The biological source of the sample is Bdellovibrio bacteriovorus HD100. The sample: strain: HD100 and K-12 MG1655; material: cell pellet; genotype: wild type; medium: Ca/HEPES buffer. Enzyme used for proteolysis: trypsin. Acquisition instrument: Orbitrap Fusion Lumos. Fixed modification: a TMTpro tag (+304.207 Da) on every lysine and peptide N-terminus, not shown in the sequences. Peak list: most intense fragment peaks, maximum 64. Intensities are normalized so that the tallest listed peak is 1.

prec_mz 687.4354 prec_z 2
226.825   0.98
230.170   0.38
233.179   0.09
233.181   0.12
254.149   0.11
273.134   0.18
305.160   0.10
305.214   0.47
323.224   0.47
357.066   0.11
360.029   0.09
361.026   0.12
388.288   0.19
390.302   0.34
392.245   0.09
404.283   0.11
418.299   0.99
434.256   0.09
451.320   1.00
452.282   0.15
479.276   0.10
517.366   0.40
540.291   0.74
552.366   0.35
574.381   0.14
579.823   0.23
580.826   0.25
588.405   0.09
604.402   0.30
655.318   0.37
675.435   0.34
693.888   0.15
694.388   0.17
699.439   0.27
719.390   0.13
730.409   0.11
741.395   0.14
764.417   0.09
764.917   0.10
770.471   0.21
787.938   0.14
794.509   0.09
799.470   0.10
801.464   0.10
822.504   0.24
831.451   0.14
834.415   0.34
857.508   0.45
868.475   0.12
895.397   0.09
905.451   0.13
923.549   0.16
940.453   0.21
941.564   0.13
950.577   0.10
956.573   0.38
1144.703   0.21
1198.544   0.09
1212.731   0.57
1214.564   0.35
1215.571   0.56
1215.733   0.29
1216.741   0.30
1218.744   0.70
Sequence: IVSAFTK
Reliability: 99%
PTMs: only the fixed ones
Molecular formula: C52[13C]14H110N10[15N]4O16
Theoretical neutral mass: 1372.8575 Da
Mass error: -0.9 ppm
Share of listed intensity explained: 35%
Backbone bonds with an ion: 6 of 6
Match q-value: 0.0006
Source protein: Uncharacterized protein (Bd1904, Q6MLV0)
Species: Bdellovibrio bacteriovorus
Neutral mass: 1372.856 Da
Labelled peaks:
305.214	cleaved tag
390.302	a1
418.299	b1
451.320	y1
517.366	b2
552.366	y2
604.402	b3
675.435	b4
699.439	y3
770.471	y4
794.509	a5
822.504	b5
857.508	y5
923.549	b6
956.573	y6